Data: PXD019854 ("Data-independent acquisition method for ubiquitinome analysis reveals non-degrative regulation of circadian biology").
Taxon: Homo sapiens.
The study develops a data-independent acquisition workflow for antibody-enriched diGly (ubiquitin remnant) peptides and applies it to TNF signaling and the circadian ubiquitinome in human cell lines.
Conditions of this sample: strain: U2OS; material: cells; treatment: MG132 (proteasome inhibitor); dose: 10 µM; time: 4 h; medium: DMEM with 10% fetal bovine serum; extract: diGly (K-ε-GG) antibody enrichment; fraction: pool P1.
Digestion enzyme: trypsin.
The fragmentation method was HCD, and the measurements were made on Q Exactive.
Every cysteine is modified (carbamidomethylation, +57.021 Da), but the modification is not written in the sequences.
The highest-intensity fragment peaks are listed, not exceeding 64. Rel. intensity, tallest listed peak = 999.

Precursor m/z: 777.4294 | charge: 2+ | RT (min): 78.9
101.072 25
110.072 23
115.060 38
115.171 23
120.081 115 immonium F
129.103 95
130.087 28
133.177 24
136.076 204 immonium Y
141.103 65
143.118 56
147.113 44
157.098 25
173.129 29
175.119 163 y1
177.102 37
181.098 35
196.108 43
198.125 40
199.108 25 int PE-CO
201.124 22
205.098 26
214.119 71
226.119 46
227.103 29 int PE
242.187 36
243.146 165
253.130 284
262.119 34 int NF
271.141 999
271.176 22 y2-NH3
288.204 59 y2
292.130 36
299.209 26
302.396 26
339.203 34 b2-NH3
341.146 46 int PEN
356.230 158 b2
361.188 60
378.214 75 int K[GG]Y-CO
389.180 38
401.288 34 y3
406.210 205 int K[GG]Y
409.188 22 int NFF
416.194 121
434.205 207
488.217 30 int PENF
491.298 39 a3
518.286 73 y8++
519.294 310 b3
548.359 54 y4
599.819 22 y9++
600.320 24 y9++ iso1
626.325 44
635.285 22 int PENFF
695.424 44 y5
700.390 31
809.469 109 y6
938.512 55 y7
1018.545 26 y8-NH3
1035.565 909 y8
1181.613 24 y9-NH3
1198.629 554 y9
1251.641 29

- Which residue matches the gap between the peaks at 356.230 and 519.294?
  The distance between the peaks is 163.064, which fits the residue mass of tyrosine (Y), 163.063.

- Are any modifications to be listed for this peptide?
  Yes. To be listed: a diglycine remnant of ubiquitin on K2.

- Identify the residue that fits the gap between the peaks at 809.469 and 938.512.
  Delta = 129.043; match: glutamate (E) (residue mass 129.043).

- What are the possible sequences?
  IK[GG]YPENFFLLR
Certainty: secure
Alternatives: nothing close

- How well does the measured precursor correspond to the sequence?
  Calculated m/z 777.4274 implies an error of +2.6 ppm.

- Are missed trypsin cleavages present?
  Zero.

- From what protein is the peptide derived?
  Serine/threonine-protein phosphatase PP1-alpha catalytic subunit (PPP1CA, P62136), residues 112 to 122 (shared; other genes: 2).